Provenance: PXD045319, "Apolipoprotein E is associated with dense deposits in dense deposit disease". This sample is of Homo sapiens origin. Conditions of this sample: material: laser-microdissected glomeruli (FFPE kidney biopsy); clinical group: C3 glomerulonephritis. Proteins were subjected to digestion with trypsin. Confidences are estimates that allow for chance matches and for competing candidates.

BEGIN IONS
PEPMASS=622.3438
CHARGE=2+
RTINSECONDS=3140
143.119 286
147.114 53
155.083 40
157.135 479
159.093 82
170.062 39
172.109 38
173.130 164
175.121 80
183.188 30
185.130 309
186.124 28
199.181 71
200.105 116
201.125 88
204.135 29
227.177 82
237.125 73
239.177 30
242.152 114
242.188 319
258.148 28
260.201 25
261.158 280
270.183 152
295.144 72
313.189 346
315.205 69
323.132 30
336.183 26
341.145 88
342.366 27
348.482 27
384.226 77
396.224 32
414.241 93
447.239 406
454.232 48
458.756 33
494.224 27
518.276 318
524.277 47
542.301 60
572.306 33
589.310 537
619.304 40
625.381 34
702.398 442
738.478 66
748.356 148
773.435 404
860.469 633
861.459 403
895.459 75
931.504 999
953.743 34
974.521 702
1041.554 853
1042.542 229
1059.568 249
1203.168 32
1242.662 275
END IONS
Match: ALQASALAAWGGK
Confidence in the match: high, 99%
Runners-up: none
PTMs: none; Chemical formula: C56H90N16O16; Calculated mass: 1242.6721 Da; Precursor error: +0.8 ppm; Matched intensity: 65%; Backbone bonds with an ion: 11 of 12; Protein: Fructose-bisphosphate aldolase B (ALDOB, P05062); Residues: 305-317; Protein's organism: Homo sapiens; Order not fixed by the main ion series: A1-L2
Ion assignments:
147.11  y1
157.14  a2
159.09  imm W
172.11  internal QA-CO
185.13  b2
186.12  y2-H2O
200.11  internal QA
204.14  y2
242.15  internal LQ
261.16  y3
313.19  b3
384.23  b4
447.24  y4
454.23  b5-NH3
518.28  y5
542.30  b6
589.31  y6
702.40  y7
773.44  y8
860.47  y9
931.50  y10
1041.55  y11-H2O
1042.54  y11-NH3
1059.57  y11